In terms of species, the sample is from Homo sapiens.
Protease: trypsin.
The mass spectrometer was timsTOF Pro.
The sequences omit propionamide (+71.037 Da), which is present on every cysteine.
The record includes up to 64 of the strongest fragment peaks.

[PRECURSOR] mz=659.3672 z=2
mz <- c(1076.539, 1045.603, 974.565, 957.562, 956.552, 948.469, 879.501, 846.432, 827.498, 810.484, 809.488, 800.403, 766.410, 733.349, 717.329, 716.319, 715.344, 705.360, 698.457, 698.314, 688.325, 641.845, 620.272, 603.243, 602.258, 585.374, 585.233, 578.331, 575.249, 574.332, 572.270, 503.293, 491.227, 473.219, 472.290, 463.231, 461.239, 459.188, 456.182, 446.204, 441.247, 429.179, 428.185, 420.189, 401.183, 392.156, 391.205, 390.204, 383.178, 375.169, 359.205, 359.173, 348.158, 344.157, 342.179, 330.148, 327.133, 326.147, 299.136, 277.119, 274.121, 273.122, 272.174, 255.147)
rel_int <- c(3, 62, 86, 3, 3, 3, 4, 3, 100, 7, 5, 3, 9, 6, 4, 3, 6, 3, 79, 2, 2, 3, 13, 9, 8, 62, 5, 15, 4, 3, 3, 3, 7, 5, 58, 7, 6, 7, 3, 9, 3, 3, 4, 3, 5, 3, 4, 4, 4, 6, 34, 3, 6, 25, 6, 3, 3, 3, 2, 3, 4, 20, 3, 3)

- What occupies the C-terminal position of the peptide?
  Arginine, i.e. R.

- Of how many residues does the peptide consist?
  Residues: 12.

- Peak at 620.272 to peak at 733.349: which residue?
  The gap is 113.077, which matches leucine or isoleucine (L/I), residue mass 113.084.

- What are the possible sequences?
  SGQAFELILSPR (prob. 0.99)

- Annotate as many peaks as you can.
  m/z 255.15: y2-NH3
m/z 272.17: y2
m/z 273.12: b3
m/z 277.12: int(FE)
m/z 326.15: b4-H2O
m/z 327.13: b4-NH3
m/z 330.15: int(AFE-H2O)
m/z 342.18: y3-NH3
m/z 344.16: b4
m/z 348.16: int(AFE)
m/z 359.21: y3
m/z 390.20: int(FEL)
m/z 461.24: int(AFEL)
m/z 463.23: a5
m/z 472.29: y4
m/z 473.22: b5-H2O
m/z 491.23: b5
m/z 578.33: y10-H2O^2
m/z 585.37: y5
m/z 602.26: b6-H2O
m/z 603.24: b6-NH3
m/z 620.27: b6
m/z 698.46: y6
m/z 705.36: a7
m/z 715.34: b7-H2O
m/z 716.32: b7-NH3
m/z 733.35: b7
m/z 809.49: y7-H2O
m/z 810.48: y7-NH3
m/z 827.50: y7
m/z 846.43: b8
m/z 956.55: y8-H2O
m/z 957.56: y8-H2O+i
m/z 974.57: y8
m/z 1045.60: y9

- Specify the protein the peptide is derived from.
  Stathmin (STMN1, P16949), residues 16 to 27.

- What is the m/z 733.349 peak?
  The signal at m/z 733.349 corresponds to b7, namely the first 7 residues (SGQAFEL), charge 1+.

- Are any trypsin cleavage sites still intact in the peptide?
  The peptide contains none.

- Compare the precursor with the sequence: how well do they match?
  The mass error is +8.3 ppm, as the calculated m/z is 659.3617.